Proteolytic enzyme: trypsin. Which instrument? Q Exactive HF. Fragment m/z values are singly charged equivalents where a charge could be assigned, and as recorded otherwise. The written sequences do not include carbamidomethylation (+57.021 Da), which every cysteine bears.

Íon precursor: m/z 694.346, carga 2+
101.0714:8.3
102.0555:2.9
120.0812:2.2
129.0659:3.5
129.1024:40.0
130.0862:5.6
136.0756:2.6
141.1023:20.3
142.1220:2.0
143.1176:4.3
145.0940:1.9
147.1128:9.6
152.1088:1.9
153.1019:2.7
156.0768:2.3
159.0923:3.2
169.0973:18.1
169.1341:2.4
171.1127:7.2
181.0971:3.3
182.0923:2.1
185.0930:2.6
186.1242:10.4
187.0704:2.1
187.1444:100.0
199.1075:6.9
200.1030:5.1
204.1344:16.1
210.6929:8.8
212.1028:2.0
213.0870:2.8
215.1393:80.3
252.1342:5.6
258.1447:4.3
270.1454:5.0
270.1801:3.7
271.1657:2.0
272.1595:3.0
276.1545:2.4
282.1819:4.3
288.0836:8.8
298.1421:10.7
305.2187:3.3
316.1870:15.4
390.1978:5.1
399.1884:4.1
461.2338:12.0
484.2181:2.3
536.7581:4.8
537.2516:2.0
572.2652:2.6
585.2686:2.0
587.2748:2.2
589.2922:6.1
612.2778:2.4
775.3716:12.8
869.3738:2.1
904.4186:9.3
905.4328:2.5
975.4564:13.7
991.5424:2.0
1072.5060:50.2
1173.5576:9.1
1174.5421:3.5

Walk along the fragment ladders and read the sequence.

The neutral mass of the precursor (m/z 694.346, 2+) is 1386.677 Da.

The y ladder begins at 19.018 (water plus a proton) and is read from the C-terminus:
y1 147.1128: +128.0950 = K
y2 204.1344: +57.0216 = G
y 390.1978: +186.0634 = a gap, perhaps W, or A + D, or E + G
y 461.2338: +71.0360 = A
y 589.2922: +128.0584 = Q
y 775.3716: +186.0794 = W
y 904.4186: +129.0470 = E
y 975.4564: +71.0378 = A
y 1072.5060: +97.0496 = P
y 1173.5576: +101.0516 = T
Remaining mass between the last y ion and MH+: 214.13 = a gap, perhaps L/I + T

Start at 1.007 (a proton) and follow the b series from the N-terminus:
b2 215.1393: +214.1320 = a gap, perhaps L/I + T
b3 316.1870: +101.0477 = T

That gives <gap 214.1320>TPAEWQA<gap 186.0634>GK; these steps do not settle the rest.

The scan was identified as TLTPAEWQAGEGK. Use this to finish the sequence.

Gap 214.1320 -> TL (214.132)
Gap 186.0634 -> GE (186.064)
Peptide mass: 1386.678 Da (calculated).

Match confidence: 99%
Annotation: 101.0714 imm(Q); 102.0555 imm(E); 129.0659 int. AG; 129.1024 y_1-H2O; 130.0862 y_1-NH3; 141.1023 int. PA-CO; 147.1128 y_1; 159.0923 imm(W); 169.0973 int. PA; 171.1127 int. TP-CO; 181.0971 int. TP-H2O; 186.1242 y_2-H2O; 187.0704 int. GE; 187.1444 a_2; 199.1075 int. TP; 200.1030 int. QA; 204.1344 y_2; 215.1393 b_2; 252.1342 int. TPA-H2O; 270.1454 int. TPA; 298.1421 int. PAE; 316.1870 b_3; 390.1978 y_4; 399.1884 int. TPAE; 461.2338 y_5; 484.2181 int. PAEW; 536.7581 y_10++; 572.2652 y_6-NH3; 587.2748 y_11++; 589.2922 y_6; 612.2778 int. PAEWQ; 775.3716 y_7; 904.4186 y_8; 975.4564 y_9; 1072.5060 y_10; 1173.5576 y_11